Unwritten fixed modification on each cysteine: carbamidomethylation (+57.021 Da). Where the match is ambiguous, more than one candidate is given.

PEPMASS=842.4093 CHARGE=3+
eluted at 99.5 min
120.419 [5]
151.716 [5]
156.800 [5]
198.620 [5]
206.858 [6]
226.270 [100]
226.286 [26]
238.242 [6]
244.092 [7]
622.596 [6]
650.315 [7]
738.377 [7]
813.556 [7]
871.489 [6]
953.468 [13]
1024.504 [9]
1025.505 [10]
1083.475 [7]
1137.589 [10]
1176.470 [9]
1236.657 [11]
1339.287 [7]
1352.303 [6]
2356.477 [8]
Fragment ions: [(738.38, "y6"), (953.47, "y8 +SQ"), (1024.50, "y9 +A"), (1137.59, "y10 +L"), (1236.66, "y11 +V"), (244.09, "b2 +EN"), (1176.47, "b10"), (650.32, "y5-NH3"), (1025.51, "y9 isotope")]
First choice: ENIDGDEFQQIVLASQAQQYTK (90%)
Modifications: none; Molecular formula: C109H169N29O40; Precursor mass error: -0.8 ppm; Matched intensity: 29%; Bond coverage: 7 of 21; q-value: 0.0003; Protein: AAA+ ATPase domain-containing protein (CHLRE_12g485800v5, A8IL08); Position in protein: 693-714; Neutral mass: 2524.206 Da; Residues the ladder does not order: E1-N2, I3-Q10, S15-Q16, A17-K22

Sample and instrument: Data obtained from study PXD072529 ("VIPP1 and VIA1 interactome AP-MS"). Species listed for the study: Synechocystis sp. PCC 6803 and Chlamydomonas reinhardtii. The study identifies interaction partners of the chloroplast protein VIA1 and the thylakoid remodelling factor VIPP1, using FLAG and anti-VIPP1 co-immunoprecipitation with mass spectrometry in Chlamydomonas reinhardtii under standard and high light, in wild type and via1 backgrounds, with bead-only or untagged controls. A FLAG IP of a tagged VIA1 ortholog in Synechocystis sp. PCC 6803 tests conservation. Sample conditions: extract: co-immunoprecipitation eluate, in-gel trypsin digest. The proteins underwent trypsin digestion. Fragmentation | HCD.